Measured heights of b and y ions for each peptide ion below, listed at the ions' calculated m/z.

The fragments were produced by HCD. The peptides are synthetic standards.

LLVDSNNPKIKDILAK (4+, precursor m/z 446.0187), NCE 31
147.113:15 "y(1)"
218.150:21 "y(2)"
227.175:27 "b(2)"
326.244:3 "b(3)"
331.234:8 "y(3)"
344.224:1 "y(6) 2+"
380.576:11 "y(10) 3+"
400.766:4 "y(7) 2+"
441.271:5 "b(4)"
444.318:9 "y(4)"
513.340:4 "y(9) 2+"
528.303:3 "b(5)"
559.345:9 "y(5)"
570.361:100 "y(10) 2+"
627.382:7 "y(11) 2+"
670.898:16 "y(12) 2+"
687.440:7 "y(6)"
728.412:34 "y(13) 2+"
777.946:4 "y(14) 2+"
800.524:6 "y(7)"
1139.715:3 "y(10)"

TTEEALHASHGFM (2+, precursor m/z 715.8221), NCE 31
150.058:20 "y(1)"
203.103:39 "b(2)"
297.127:14 "y(2)"
332.145:11 "b(3)"
354.148:6 "y(3)"
461.188:15 "b(4)"
491.207:30 "y(4)"
532.225:24 "b(5)"
539.252:26 "b(10) 2+"
550.253:7 "y(10) 2+"
567.762:100 "b(11) 2+"
578.239:22 "y(5)"
614.774:32 "y(11) 2+"
641.297:48 "b(12) 2+"
645.309:9 "b(6)"
649.276:36 "y(6)"
665.298:32 "y(12) 2+"
782.368:19 "b(7)"
786.335:66 "y(7)"
853.405:17 "b(8)"
899.419:38 "y(8)"
940.437:18 "b(9)"
970.456:34 "y(9)"
1077.496:10 "b(10)"
1099.499:26 "y(10)"
1134.517:6 "b(11)"
1228.542:37 "y(11)"

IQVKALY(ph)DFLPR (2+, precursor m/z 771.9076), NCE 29
175.119:3 "y(1)"
242.150:86 "b(2)"
272.172:44 "y(2)"
341.218:34 "b(3)"
385.256:8 "y(3)"
469.313:7 "b(4)"
532.324:34 "y(4)"
537.755:1 "y(8) 2+"
540.350:18 "b(5)"
601.802:42 "y(9) 2+"
647.351:8 "y(5)"
651.336:57 "y(10) 2+"
653.434:9 "b(6)"
715.366:9 "y(11) 2+"
890.381:26 "y(6)"
896.464:3 "b(7)"
1003.465:40 "y(7)"
1011.491:12 "b(8)"
1074.502:100 "y(8)"
1158.559:3 "b(9)"
1202.597:40 "y(9)"
1271.644:12 "b(10)"
1301.665:33 "y(10)"

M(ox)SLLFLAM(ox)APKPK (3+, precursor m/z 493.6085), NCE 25
147.113:9 "y(1)"
235.075:39 "b(2)"
235.160:4 "y(4) 2+"
244.166:23 "y(2)"
270.679:6 "y(5) 2+"
344.197:19 "y(6) 2+"
348.159:31 "b(3)"
372.261:2 "y(3)"
379.715:33 "y(7) 2+"
436.257:42 "y(8) 2+"
461.243:12 "b(4)"
469.313:54 "y(4)"
509.791:100 "y(9) 2+"
540.350:34 "y(5)"
566.333:93 "y(10) 2+"
608.311:19 "b(5)"
618.330:3 "b(11) 2+"
622.875:48 "y(11) 2+"
666.391:41 "y(12) 2+"
687.386:43 "y(6)"
721.395:15 "b(6)"
758.423:34 "y(7)"
792.432:13 "b(7)"
871.507:17 "y(8)"
1018.575:7 "y(9)"